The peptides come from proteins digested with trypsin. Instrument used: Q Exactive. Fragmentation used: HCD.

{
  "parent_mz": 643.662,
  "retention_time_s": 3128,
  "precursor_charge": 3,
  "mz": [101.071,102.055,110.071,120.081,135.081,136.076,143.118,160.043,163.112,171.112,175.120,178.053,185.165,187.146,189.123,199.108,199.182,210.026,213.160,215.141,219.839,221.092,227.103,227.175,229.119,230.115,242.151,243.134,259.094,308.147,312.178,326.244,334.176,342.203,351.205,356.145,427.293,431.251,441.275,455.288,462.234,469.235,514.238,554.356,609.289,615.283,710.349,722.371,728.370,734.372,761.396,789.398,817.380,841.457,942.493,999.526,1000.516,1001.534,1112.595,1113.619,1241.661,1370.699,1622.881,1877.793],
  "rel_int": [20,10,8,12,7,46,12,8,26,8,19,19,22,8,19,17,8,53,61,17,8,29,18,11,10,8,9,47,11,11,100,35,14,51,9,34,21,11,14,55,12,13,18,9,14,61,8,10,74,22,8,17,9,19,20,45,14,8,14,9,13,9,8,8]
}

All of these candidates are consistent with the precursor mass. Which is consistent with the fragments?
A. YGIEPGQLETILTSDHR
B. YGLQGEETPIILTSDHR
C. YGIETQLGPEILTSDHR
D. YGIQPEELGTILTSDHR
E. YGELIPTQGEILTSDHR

Pick D, YGIQPEELGTILTSDHR. Matched b and y ions: 10 for A, 11 for B, 9 for C, 17 for D and 8 for E.

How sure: confident, 99%
Interpreted peaks: 101.07 imm Q | 102.06 imm E | 110.07 imm H | 136.08 imm Y | 143.12 int GI-CO | 171.11 int GI | 175.12 y1 | 187.15 int TI-CO | 199.11 int PE-CO | 199.18 int IL-CO | 215.14 int TI | 221.09 b2 | 227.10 int PE | 227.18 int IL | 242.15 int IQ | 243.13 int EL | 259.09 int EE | 308.15 y5^2 | 312.18 y2 | 334.18 b3 | 356.15 int PEE | 462.23 b4 | 514.24 y4 | 615.28 y5 | 710.35 y6-H2O | 728.37 y6 | 734.37 y13^2 | 789.40 y14-H2O^2 | 817.38 b7 | 841.46 y7 | 942.49 y8 | 999.53 y9 | 1112.60 y10 | 1241.66 y11 | 1370.70 y12